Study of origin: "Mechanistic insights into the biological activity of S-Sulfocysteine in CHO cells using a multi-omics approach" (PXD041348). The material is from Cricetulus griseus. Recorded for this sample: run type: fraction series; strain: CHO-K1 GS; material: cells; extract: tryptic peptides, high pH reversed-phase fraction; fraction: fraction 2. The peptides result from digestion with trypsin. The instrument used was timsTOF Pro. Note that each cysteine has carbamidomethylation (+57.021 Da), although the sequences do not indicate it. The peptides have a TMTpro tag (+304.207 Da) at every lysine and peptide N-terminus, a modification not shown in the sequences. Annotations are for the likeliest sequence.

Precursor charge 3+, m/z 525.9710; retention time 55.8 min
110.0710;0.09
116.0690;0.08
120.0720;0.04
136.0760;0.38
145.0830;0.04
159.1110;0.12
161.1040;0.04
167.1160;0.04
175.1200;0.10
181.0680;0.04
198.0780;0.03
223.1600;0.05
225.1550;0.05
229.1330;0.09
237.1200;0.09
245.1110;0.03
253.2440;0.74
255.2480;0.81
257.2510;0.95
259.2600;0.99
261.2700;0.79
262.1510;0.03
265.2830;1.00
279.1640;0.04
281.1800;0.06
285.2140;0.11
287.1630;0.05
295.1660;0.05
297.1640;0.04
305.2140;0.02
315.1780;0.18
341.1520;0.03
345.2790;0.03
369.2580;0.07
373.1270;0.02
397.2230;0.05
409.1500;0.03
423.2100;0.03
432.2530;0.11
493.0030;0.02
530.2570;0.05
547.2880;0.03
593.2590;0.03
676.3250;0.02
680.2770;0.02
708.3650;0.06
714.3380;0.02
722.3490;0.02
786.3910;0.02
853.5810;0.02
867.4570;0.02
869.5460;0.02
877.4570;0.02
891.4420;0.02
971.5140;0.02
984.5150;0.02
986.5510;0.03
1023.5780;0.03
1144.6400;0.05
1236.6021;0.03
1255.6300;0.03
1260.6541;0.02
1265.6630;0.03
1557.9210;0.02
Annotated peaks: 175.1200: y1 +R, 262.1510: y2 +S, 432.2530: y4 +AV, 547.2880: y5 +D, 676.3250: y6 +E, 369.2580: b1(2+) +K, 1144.6400: b4 +YED, 530.2570: y5-17, 136.0760: imm(Y), 305.2140: tag ion
Proposed peptide: KYEDAVSR
Confidence: fairly confident
Mods: only the fixed ones
Formula: C57[13C]14H116N14[15N]4O21
Mass error: -0.1 ppm
Intensity explained: 10%